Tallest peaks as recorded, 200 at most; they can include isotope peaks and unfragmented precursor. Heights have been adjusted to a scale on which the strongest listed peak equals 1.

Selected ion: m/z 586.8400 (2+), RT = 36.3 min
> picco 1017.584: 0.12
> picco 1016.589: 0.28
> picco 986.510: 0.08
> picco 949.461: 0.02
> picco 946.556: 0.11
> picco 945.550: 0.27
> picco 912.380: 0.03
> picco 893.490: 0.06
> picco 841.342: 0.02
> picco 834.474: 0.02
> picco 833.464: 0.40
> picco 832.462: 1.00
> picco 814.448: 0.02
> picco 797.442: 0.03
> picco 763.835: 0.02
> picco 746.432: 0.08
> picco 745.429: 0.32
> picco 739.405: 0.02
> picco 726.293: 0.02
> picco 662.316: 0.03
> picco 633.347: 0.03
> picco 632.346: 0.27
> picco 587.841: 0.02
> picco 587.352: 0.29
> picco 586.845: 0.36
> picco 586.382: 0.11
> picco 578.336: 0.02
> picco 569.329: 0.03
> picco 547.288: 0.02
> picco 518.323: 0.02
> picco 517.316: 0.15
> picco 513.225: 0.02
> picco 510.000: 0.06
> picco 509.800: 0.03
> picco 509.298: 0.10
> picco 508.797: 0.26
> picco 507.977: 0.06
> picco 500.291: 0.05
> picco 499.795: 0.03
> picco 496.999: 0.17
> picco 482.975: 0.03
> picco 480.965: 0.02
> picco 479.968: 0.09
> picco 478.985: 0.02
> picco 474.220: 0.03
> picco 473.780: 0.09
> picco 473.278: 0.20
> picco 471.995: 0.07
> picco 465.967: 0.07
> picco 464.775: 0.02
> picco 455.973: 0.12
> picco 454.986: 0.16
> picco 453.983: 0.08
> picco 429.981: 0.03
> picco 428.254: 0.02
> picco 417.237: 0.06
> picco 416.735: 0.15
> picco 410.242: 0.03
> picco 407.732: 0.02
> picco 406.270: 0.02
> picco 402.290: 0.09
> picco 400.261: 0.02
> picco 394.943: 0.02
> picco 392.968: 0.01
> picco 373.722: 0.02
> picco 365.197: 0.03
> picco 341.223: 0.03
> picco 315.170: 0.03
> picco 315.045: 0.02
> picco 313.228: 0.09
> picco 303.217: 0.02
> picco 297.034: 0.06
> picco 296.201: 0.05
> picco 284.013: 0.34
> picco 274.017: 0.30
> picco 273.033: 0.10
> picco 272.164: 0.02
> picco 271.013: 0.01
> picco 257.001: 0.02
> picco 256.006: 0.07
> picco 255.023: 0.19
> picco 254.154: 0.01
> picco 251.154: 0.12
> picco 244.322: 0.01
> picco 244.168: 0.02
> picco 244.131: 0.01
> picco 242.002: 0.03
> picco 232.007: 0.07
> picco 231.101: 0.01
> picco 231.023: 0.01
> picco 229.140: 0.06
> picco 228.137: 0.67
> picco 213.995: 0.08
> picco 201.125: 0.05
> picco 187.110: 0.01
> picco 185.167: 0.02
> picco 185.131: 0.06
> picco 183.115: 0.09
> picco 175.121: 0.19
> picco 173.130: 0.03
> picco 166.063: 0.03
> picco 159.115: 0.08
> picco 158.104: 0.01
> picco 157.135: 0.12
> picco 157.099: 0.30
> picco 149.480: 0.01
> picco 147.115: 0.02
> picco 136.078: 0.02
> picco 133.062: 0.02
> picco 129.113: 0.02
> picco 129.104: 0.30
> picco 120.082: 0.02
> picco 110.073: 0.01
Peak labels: 175.121 [y1+ +R], 303.217 [y2+ +K], 402.290 [y3+ +V], 517.316 [y4+ +D], 632.346 [y5+ +D], 745.429 [y6+ +L], 832.462 [y7+ +S], 416.735 [y7++], 945.550 [y8+ +L], 473.278 [y8++], 1016.589 [y9+ +A], 508.797 [y9++], 157.099 [b2+ +GV], 228.137 [b3+ +A], 341.223 [b4+ +L], 428.254 [b5+ +S], 500.291 [y4-NH3+], 814.448 [y7-H2O+], 407.732 [y7-H2O++], 499.795 [y9-H2O++], 410.242 [b5-H2O+], 129.104 [a2+], 313.228 [a4+], 400.261 [a5+], 578.336 [parent-NH3++], 586.845 [parent++], 157.135 [int(AL-CO)], 173.130 [int(LS-CO)], 183.115 [int(LS-H2O)], 185.131 [int(AL)], 201.125 [int(LS)], 254.154 [int(ALS-H2O)], 272.164 [int(ALS)], 158.104 [b2+ M+1], 229.140 [b3+ M+1], 417.237 [y7++ M+1], 473.780 [y8++ M+1], 509.298 [y9++ M+1], 509.800 [y9++ M+2], 518.323 [y4+ M+1], 587.352 [parent++ M+1], 633.347 [y5+ M+1], 746.432 [y6+ M+1], 833.464 [y7+ M+1], 834.474 [y7+ M+2], 946.556 [y8+ M+1], 1017.584 [y9+ M+1]
Top hit: GVALSLDDVKR
ID confidence: almost certain, 99%
Competing matches: -
Molecular formula: C50H89N15O17
Calculated monoisotopic mass: 1171.6561 Da
Error: +8.0 ppm
Intensity explained: 67%
Bond coverage: 9 of 10
Protein match: Acid-sensing ion channel 1 (ASIC1, P78348)
Residues: 483-493
Taxon: Homo sapiens
Order taken from the database: G1-V2

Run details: The biological source of the sample is Homo sapiens. Enzyme: trypsin. The spectra were recorded with HCD fragmentation.